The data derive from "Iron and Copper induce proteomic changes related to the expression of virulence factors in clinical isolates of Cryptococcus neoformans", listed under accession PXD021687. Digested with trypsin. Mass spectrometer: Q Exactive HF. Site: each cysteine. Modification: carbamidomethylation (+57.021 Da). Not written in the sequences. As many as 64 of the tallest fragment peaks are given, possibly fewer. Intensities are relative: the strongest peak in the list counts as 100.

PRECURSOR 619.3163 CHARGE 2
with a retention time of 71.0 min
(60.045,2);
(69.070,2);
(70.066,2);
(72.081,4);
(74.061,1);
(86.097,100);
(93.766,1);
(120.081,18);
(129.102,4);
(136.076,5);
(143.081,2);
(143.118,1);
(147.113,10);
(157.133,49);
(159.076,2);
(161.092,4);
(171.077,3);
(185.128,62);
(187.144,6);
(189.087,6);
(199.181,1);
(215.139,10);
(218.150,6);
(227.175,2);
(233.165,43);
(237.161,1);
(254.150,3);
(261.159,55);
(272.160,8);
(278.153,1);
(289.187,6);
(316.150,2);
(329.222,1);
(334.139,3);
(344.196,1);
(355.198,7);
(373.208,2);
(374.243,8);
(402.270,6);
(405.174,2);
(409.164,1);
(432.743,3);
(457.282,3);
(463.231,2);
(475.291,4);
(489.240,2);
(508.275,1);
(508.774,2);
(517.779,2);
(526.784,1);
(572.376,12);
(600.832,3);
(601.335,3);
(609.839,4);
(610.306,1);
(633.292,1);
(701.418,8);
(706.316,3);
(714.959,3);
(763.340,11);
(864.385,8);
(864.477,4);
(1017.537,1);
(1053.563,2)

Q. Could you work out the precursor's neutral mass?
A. Result 1236.618 Da; calc: (m/z − 1.00728) × 2.

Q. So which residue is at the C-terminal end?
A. Lysine, written K.

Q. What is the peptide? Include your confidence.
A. FLLTGGADNAMK
P(correct): 99%
Not ruled out: none found

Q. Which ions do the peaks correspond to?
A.
74.061: imm T
86.097: imm L/I
120.081: imm F
129.102: y1-H2O
147.113: y1
159.076: int. TG
187.144: int. LT-CO
199.181: int. LL-CO
215.139: int. LT
227.175: int. LL
233.165: a2
261.159: b2
278.153: y2
316.150: y6-H2O^2
374.243: b3
457.282: b4-H2O
463.231: y4
475.291: b4
489.240: y10^2
610.306: parent-H2O^2
706.316: y7
763.340: y8
864.385: y9
Likely also present: IASTYEGILAAK [z=2] - b2 185.128, y2 218.150, b3 272.160, y3 289.187, b4 373.208, y4 402.270, y6 572.376, y7 701.418, y8 864.477